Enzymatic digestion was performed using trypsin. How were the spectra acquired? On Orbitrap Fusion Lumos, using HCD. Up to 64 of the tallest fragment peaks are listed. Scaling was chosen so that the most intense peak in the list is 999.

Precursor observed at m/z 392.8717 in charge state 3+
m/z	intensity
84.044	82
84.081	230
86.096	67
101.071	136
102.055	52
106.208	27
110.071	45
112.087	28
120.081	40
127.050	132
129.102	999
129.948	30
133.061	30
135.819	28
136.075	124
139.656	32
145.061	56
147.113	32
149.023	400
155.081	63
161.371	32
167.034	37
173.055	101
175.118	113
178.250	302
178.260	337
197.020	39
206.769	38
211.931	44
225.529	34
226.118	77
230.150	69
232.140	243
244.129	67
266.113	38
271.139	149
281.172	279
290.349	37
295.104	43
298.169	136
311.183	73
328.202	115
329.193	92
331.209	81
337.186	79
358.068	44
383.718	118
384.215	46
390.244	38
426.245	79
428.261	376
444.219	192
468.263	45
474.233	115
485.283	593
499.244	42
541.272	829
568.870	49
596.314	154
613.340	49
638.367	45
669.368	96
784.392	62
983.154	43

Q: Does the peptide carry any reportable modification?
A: No, none.

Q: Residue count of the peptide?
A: Length: 10 residues.

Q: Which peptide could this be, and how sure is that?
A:
  TKYDKPGRPD: high

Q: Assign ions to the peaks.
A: K-NH3 immonium at 84.08, R-NH3 immonium at 112.09, Y immonium at 136.08, b2 at 230.15, y5²⁺ at 271.14, y4 at 444.22, y8²⁺ at 474.23, y5 at 541.27, y6 at 669.37, y7 at 784.39

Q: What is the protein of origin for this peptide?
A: Titin (TTN, Q8WZ42), residues 19318 to 19327.